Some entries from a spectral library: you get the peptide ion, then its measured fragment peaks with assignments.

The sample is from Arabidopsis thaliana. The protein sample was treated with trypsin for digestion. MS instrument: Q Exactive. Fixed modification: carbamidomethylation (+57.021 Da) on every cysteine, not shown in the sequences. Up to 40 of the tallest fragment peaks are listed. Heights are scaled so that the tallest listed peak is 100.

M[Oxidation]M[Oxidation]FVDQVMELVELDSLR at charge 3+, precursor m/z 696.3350
-----
375.235|27 = y(3);
490.265|30 = y(4);
541.215|23 = b(4);
603.348|30 = y(5);
641.858|55;
659.866|82;
678.868|29;
685.406|24;
732.390|85 = y(6);
785.299|36;
785.894|26;
831.455|60 = y(7);
883.376|100 = b(7);
944.546|51 = y(8);
1204.634|54 = y(10)
-----
Confidence: near certain